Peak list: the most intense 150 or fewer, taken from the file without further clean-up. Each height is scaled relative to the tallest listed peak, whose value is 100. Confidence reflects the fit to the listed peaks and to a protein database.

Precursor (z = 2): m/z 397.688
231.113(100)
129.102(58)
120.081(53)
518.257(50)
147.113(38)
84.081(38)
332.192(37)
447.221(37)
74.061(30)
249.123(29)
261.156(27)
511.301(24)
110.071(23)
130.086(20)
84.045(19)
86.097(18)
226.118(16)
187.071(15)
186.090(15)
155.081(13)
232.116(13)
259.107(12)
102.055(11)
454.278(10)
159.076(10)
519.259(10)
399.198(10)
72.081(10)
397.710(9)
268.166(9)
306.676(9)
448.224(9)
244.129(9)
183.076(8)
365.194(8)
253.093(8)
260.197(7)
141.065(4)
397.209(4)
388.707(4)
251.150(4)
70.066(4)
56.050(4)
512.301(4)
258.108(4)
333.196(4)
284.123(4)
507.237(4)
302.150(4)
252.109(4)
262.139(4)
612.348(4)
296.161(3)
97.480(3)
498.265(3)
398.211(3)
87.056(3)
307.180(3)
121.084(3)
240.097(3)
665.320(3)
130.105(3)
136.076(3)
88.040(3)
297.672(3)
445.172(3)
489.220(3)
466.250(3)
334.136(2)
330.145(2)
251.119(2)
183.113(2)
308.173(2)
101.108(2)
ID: EFADANK (99%)
Modifications: none
Formula: C34H51N9O13
Theoretical neutral mass: 793.3606 Da
Matched intensity: 52%
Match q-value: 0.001
Observed mass: 793.361 Da
Residues the ladder does not order: none
Fragment ions: immonium E-H2O = 84.045, immonium K-NH3 = 84.081, immonium N = 87.056, immonium D = 88.040, immonium K = 101.108, a1 = 102.055, immonium F = 120.081, immonium F iso1 = 121.084, y1-H2O = 129.102, y1-NH3 = 130.086, y1-H2O iso1 = 130.105, y1 = 147.113, y2-NH3 = 244.129, a2 = 249.123, y5-NH3^2 = 251.119, internal-ADA = 258.108, b2-H2O = 259.107, y2 = 261.156, b3-H2O = 330.145, y3 = 332.192, y3 iso1 = 333.196, internal-FAD = 334.136, b4-H2O = 445.172, y4 = 447.221, y4 iso1 = 448.224, y5 = 518.257, y5 iso1 = 519.259, y6 = 665.320

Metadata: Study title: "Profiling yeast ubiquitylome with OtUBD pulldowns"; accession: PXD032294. The sample is from Saccharomyces cerevisiae. Conditions of this sample: material: whole cell lysate, affinity pulldown eluate; medium: YPD; time: mid-exponential phase. The peptides come from proteins digested with trypsin. For these measurements the instrument was Q Exactive.